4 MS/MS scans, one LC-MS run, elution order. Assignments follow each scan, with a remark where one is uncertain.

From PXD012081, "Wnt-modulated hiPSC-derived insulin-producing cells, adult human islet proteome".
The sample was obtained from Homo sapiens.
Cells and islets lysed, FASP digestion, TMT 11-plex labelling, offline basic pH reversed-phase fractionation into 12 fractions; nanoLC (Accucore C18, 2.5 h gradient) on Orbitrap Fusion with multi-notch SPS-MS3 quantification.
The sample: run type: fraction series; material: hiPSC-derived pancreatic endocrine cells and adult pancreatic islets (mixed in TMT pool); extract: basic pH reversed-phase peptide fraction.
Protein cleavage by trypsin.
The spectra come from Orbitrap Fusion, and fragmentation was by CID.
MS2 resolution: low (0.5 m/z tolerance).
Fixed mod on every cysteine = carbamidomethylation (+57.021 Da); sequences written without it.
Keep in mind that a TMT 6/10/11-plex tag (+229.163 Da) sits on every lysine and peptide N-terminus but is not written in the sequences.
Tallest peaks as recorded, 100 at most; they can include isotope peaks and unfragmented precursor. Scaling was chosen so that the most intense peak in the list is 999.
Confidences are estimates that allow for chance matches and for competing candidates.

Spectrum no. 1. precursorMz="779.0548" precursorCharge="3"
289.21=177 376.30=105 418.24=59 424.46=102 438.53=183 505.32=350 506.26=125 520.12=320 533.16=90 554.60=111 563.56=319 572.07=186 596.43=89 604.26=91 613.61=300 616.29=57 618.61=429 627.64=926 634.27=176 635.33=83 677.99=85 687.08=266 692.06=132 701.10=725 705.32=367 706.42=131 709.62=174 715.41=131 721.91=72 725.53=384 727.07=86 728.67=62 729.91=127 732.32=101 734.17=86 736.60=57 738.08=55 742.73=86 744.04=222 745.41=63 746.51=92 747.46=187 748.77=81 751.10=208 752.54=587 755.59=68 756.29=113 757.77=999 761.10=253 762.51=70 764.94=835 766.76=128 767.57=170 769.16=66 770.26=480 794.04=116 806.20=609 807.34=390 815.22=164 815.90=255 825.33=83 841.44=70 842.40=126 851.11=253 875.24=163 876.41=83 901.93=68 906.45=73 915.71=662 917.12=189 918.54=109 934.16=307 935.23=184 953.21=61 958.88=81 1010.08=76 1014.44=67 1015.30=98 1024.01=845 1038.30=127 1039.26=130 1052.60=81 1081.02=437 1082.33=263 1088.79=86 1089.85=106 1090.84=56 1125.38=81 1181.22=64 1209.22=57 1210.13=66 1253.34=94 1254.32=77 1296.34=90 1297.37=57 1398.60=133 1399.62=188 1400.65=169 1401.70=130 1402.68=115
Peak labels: 627.64 b_9(2+), 764.94 b_11(2+), 701.10 b_10(2+), 915.71 b_14(2+), 806.20 y_7, 1081.02 b_17(2+), 807.34 y_7 isotope, 705.32 y_6, 505.32 y_4, 520.12 b_7(2+), 563.56 b_8(2+), 934.16 y_8, 687.08 y_6-H2O, 851.11 b_13(2+), 935.23 y_8 isotope, 289.21 y_2, 634.27 y_5, 815.22 b_12(2+), 875.24 b_6, 706.42 y_6 isotope, 1038.30 b_7, 506.26 y_4 isotope, 1253.34 b_9, 1296.34 y_11, 635.33 y_5 isotope, 876.41 b_6 isotope, 1125.38 b_8, 958.88 b_15(2+), 1254.32 b_9 isotope, 906.45 b_14-H2O(2+), 762.51 b_5, 1014.44 b_16-H2O(2+), 745.41 b_5-NH3, 418.24 y_3, 1297.37 y_11 isotope, 1209.22 y_10
Best candidate: RSTSTLYSQFQTAESENR at M+1, probability 80%; alternatively RSTSTLYSQFQ(+0.98)TAESENR, probability 15%

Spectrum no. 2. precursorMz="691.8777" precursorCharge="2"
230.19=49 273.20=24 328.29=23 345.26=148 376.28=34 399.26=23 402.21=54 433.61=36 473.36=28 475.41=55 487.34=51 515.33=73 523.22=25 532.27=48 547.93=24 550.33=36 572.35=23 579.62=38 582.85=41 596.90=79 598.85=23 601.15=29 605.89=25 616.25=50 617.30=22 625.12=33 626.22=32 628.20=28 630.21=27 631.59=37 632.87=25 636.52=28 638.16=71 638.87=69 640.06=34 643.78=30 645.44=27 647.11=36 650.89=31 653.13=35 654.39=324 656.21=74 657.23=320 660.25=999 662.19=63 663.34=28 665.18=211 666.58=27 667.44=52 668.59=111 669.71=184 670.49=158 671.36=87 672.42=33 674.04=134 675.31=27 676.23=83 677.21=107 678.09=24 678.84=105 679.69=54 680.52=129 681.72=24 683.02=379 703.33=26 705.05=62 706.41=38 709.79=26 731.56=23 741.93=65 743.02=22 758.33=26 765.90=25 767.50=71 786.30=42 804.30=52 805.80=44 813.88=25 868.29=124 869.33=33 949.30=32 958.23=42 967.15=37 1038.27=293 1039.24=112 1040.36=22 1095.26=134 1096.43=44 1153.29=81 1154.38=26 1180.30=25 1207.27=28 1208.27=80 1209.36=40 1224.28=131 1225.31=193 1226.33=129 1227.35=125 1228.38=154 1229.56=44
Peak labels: 683.02 parent-H2O(2+), 1038.27 y_10 or b_8, 345.26 y_3 or b_1, 1095.26 b_9, 680.52 y_6, 868.29 y_8, 662.19 y_6-H2O, 402.21 b_2, 804.30 b_6, 616.25 b_4, 1096.43 b_9 isotope, 786.30 b_6-H2O, 869.33 y_8 isotope, 949.30 b_7-H2O, 703.33 b_5, 681.72 y_6 isotope, 617.30 b_4 isotope
Best candidate: N(+0.98)GLTSTYAGIR, probability 95%
PTMs: deamidation on N1 | Mass error: +0.3 ppm

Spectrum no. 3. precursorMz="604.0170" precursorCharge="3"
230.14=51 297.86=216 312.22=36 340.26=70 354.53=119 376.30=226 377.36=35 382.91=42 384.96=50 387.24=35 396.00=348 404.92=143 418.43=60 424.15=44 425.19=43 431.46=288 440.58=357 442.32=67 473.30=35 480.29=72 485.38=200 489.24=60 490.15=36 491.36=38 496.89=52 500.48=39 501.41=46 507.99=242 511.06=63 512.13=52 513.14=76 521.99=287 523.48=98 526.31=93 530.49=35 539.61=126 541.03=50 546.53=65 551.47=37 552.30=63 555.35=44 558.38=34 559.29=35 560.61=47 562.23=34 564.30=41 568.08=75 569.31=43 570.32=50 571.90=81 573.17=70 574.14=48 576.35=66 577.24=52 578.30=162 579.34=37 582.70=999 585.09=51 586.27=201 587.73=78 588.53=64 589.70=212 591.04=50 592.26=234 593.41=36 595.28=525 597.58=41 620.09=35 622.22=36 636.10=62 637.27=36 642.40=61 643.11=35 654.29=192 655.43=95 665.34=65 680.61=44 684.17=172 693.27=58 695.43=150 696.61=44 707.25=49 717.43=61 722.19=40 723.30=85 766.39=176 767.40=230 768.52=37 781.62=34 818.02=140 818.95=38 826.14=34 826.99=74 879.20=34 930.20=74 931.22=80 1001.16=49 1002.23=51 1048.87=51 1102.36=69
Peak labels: 440.58 b_6(2+), 396.00 b_5-H2O(2+), 431.46 b_6-H2O(2+), 521.99 b_7(2+), 767.40 y_6, 297.86 b_3(2+), 654.29 y_5, 684.17 b_10-H2O(2+), 578.30 b_8(2+), 404.92 b_5(2+), 818.02 b_12(2+), 354.53 b_4(2+), 655.43 y_5 isotope, 526.31 y_4, 480.29 b_2, 768.52 y_6 isotope, 312.22 y_2
Best candidate: IHNLTAYLQTLHR at M+1, probability 99%
PTMs: only the fixed ones

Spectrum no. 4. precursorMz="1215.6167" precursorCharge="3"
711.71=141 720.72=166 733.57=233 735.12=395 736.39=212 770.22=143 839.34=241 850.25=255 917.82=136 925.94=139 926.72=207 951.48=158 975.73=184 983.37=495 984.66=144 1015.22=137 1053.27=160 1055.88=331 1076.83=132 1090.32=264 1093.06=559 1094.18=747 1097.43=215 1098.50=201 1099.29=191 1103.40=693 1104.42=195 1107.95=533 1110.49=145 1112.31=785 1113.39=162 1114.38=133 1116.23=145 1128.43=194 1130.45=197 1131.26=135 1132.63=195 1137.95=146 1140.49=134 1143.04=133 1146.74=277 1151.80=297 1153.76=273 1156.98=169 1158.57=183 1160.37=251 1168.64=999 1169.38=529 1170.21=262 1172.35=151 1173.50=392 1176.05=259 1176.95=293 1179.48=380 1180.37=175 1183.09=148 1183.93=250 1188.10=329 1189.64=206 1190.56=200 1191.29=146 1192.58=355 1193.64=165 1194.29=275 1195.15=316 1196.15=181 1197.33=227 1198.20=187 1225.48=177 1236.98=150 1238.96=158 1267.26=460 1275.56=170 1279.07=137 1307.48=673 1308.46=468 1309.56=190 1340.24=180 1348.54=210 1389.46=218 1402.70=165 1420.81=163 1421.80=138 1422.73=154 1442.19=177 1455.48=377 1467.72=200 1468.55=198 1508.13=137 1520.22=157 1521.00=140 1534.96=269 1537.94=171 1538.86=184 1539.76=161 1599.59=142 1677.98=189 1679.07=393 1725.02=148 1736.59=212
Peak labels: 1168.64 b_21(2+), 1112.31 b_20(2+), 1307.48 y_10, 1093.06 y_8, 983.37 b_17(2+), 1308.46 y_10 isotope, 735.12 y_4, 1679.07 y_30(2+), 1055.88 b_19(2+), 1194.29 y_9, 1534.96 y_27(2+) or b_28(2+), 850.25 y_5, 839.34 b_6 or y_14(2+), 1275.56 b_23(2+), 1402.70 y_25(2+), 1053.27 y_18(2+), 925.94 b_16(2+)
Best candidate: GTEGHQGPLTCVAANQDGSLILTGSVDCQAK at M+2, probability 99%
PTMs: only the fixed ones